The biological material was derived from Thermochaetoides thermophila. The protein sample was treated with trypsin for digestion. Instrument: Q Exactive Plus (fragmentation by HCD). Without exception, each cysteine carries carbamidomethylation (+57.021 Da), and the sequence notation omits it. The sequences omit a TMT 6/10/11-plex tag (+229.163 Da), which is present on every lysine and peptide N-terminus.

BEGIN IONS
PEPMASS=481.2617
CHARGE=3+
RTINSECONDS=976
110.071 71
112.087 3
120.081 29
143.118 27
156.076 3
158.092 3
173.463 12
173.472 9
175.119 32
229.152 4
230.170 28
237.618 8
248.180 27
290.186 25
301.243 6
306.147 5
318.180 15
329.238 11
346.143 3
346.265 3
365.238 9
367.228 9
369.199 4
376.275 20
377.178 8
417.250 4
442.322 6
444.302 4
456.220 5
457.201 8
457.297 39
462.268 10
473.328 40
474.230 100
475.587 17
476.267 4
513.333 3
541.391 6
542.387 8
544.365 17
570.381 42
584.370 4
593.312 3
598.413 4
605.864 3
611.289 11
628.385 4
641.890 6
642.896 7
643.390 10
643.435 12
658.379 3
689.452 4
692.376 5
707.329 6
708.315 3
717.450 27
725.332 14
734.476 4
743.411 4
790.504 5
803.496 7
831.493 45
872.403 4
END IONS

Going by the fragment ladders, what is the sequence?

At charge 3+, a precursor m/z of 481.2617 gives a neutral mass of 1440.763 Da.

y ions: C-terminus first, starting mass water plus a proton (19.018):
y1 175.119: +156.101 = R
y3 377.178: +202.059 = possibly A + M, or D + S (order not shown)
y4 474.230: +97.052 = P
y5 611.289: +137.059 = H
y6 725.332: +114.043 = N
y7 872.403: +147.071 = F
Delta mass, final y ion to intact peptide (MH+): 569.37 = a gap (residues unknown)

With a proton (1.007) as the starting point, the b ladder from the N-terminus reads:
b1 329.238: +328.231 = V with the terminal +229.16
b2 457.297: +128.059 = Q
b3 570.381: +113.084 = L/I
b4 717.450: +147.069 = F
b5 831.493: +114.043 = N

From these steps alone: VQLFNHP(202.059 Da)R. L = Leu or Ile.

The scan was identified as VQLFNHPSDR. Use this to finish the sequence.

Gap 202.059 -> SD (202.059)
The peptide's calculated mass is 1440.768 Da.

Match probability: 99%
Peak identities: 110.071 immonium H, 112.087 immonium R-NH3, 120.081 immonium F, 158.092 y1-NH3, 175.119 y1, 230.170 intact tag, 237.618 y4^2+, 301.243 a1, 306.147 y5^2+, 329.238 b1, 377.178 y3, 456.220 y4-H2O, 457.201 y4-NH3, 457.297 b2, 474.230 y4, 475.587 prec-NH3^3+, 476.267 b6-NH3^2+, 542.387 a3, 570.381 b3, 611.289 y5, 689.452 a4, 717.450 b4, 725.332 y6, 803.496 a5, 831.493 b5, 872.403 y7